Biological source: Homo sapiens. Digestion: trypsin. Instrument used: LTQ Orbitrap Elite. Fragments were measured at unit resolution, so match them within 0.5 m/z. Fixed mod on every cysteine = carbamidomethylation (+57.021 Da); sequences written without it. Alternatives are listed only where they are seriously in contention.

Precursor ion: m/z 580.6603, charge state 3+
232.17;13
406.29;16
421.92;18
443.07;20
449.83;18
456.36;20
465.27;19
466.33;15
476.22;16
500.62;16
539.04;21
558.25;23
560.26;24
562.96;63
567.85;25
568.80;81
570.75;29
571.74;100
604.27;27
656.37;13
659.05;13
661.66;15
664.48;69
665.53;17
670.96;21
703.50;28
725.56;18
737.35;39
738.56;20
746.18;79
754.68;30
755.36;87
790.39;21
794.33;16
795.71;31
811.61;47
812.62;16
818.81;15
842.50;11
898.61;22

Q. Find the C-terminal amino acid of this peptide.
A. Lysine (K)

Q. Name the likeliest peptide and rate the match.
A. VK(+4)PAPDETSFSEALLK(+4) - firm, 99%

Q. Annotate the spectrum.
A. 664.48 = y(6), 811.61 = y(7) +F, 406.29 = y(7)++, 898.61 = y(8) +S, 449.83 = y(8)++, 500.62 = y(9)++ +T, 670.96 = y(12)++ +PDE, 755.36 = y(14)++ +PA, 232.17 = b(2) +VK(+4), 842.50 = b(8), 421.92 = b(8)++, 465.27 = b(9)++ +S, 539.04 = b(10)++ +F, 795.71 = b(15)++, 456.36 = b(9)-H2O++, 665.53 = y(6) isotope, 812.62 = y(7) isotope

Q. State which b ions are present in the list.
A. b2, b8, b9, b10 and b15.

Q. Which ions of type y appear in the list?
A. y6, y7, y8, y9, y12 and y14.

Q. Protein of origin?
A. Interleukin enhancer-binding factor 2 (ILF2, Q12905), residues 44 to 59.